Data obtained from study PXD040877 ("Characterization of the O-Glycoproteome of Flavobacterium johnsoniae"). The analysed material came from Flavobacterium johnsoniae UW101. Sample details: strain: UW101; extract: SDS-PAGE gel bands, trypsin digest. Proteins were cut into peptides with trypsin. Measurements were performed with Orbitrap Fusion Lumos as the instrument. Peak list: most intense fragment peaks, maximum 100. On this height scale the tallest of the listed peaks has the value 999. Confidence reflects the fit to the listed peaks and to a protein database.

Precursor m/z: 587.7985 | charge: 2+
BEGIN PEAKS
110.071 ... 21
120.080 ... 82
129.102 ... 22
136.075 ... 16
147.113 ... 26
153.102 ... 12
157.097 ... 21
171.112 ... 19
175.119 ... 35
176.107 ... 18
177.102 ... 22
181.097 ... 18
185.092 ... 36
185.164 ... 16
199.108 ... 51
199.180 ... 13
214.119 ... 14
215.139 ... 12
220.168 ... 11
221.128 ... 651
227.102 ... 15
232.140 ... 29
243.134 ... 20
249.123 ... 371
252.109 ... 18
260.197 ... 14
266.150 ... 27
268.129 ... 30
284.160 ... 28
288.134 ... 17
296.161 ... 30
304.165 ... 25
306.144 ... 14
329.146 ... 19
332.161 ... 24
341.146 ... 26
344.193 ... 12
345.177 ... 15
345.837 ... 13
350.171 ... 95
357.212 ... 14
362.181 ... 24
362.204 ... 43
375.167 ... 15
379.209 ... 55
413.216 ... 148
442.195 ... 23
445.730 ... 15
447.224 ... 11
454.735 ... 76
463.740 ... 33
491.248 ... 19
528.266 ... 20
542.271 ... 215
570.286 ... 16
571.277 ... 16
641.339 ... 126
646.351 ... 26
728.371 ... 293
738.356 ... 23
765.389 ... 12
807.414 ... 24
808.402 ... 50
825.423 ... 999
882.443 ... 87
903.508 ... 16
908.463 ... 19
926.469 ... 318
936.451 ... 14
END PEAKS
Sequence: TFTPSVYFGR, confident, 99%
Precursor error: +0.5 ppm | Explained intensity: 83% | Cleavages seen: 8 of 9 | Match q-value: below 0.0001 | Protein: Candidate alpha-glycosidase Glycoside hydrolase family 13 (Fjoh_1408, A5FK34) | Precursor neutral mass: 1173.582 Da | Order not shown by the fragments: T1-F2
Assignments:
175.12	y1
232.14	y2
379.21	y3
542.27	y4
641.34	y5
728.37	y6
825.42	y7
413.22	y7^2
926.47	y8
463.74	y8^2
249.12	b2
350.17	b3
447.22	b4
362.18	y3-NH3
807.41	y7-H2O
808.40	y7-NH3
908.46	y8-H2O
454.74	y8-H2O^2
528.27	y9-H2O^2
332.16	b3-H2O
221.13	a2
157.10	int PS-CO
171.11	int TP-CO
181.10	int TP-H2O
185.09	int PS
199.11	int TP
266.15	int PSV-H2O
284.16	int PSV
120.08	immonium F
136.08	immonium Y